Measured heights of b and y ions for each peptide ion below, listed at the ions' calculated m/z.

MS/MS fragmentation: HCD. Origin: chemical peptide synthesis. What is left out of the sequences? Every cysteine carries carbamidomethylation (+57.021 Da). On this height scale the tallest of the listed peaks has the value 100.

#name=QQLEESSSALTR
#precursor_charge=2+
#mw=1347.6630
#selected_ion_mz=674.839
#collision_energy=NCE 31
mz	norm. int. [%]	annotation
175.119	38	y1
257.124	42	b2
276.167	19	y2
370.208	10	b3
389.251	11	y3
460.288	6	y4
490.238	4	y9 2+
546.780	2	y10 2+
547.320	27	y5
610.810	2	y11 2+
634.352	35	y6
715.326	1	b6
721.384	94	y7
850.427	100	y8
979.469	77	y9
1092.553	82	y10
1220.612	1	y11

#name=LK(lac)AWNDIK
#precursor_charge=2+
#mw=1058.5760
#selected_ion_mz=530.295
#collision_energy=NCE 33
mz	norm. int. [%]	annotation
147.113	20	y1
260.197	32	y2
286.166	1	b4 2+
314.207	36	b2
343.187	1	b5 2+
375.224	8	y3
385.245	15	b3
473.753	6	y7 2+
489.267	15	y4
571.324	2	b4
675.346	24	y5
685.367	1	b5
746.383	100	y6
800.394	4	b6
946.499	27	y7

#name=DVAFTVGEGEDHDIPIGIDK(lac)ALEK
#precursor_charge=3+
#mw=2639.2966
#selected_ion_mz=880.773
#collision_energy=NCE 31
mz	norm. int. [%]	annotation
147.113	16	y1
215.103	100	b2
276.155	18	y2
286.140	65	b3
389.239	15	y3
433.208	11	b4
444.755	2	y7 2+
460.277	6	y4
534.256	2	b5
578.335	19	y10 2+
660.393	16	y5
743.328	1	b14 2+
760.920	2	y13 2+
775.420	19	y6
819.388	4	b8
848.397	1	b16 2+
888.504	3	y7
911.465	3	y16 2+
945.525	34	y8
1004.497	66	y18 2+
1054.031	13	y19 2+
1058.609	8	y9
1104.555	35	y20 2+
1120.479	2	b11
1126.540	5	b21 2+
1155.662	56	y10
1213.608	29	y22 2+
1257.538	2	b12
1268.746	6	y11
1372.565	2	b13
1383.773	1	y12
1485.649	7	b14
1520.832	2	y13
1635.859	1	y14

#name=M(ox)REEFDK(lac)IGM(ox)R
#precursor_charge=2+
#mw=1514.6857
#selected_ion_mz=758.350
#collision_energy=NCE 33
mz	norm. int. [%]	annotation
175.119	100	y1
304.144	7	b2
379.176	13	y3
433.186	8	b3
492.260	7	y4
562.229	17	b4
684.832	10	y10 2+
692.376	65	y5
807.403	9	y6
824.324	74	b6
954.471	14	y7
1024.440	19	b7
1083.514	7	y8
1137.525	21	b8
1194.546	13	b9
1212.557	14	y9

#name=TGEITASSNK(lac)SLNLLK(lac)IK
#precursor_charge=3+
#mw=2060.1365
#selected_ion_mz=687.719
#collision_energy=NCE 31
mz	norm. int. [%]	annotation
147.113	100	y1
159.076	90	b2
260.197	74	y2
288.119	97	b3
401.203	26	b4
460.313	71	y3
502.251	14	b5
573.288	25	b6
573.397	60	y4
574.775	4	b11 2+
657.903	6	y10 2+
686.481	33	y5
701.419	1	y11 2+
747.352	4	b8
800.524	49	y6
913.608	27	y7
980.552	9	y17 2+
1000.640	69	y8
1061.511	4	b10
1200.756	3	y9
1261.627	4	b12
1375.670	1	b13
1601.838	1	b15

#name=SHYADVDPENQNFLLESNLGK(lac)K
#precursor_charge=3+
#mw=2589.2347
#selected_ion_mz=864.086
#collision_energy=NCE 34
mz	norm. int. [%]	annotation
147.113	25	y1
225.098	78	b2
347.229	26	y2
388.162	49	b3
404.250	48	y3
459.199	19	b4
517.334	21	y4
574.226	31	b5
628.763	11	b11 2+
631.377	14	y5
673.294	40	b6
685.784	13	b12 2+
718.409	69	y6
759.318	13	b13 2+
788.321	100	b7
815.860	5	b14 2+
847.452	88	y7
960.536	93	y8
1014.416	28	b9
1073.620	60	y9
1128.459	10	b10
1220.688	20	y10
1256.518	8	b11
1334.731	22	y11
1370.561	12	b12
1517.629	7	b13

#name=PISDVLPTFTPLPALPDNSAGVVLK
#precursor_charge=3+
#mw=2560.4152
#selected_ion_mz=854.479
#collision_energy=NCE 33
mz	norm. int. [%]	annotation
147.113	21	y1
211.144	51	b2
260.197	5	y2
298.176	12	b3
359.265	5	y3
413.203	15	b4
458.334	3	y4
500.277	15	y10 2+
512.271	24	b5
515.355	7	y5
556.819	11	y11 2+
586.392	5	y6
625.356	32	b6
640.864	7	y13 2+
673.424	4	y7
787.467	9	y8
902.494	9	y9
999.547	100	y10
1025.583	12	y20 2+
1071.572	19	b10
1112.631	25	y11
1168.625	18	b11
1280.721	40	y13
1281.709	42	b12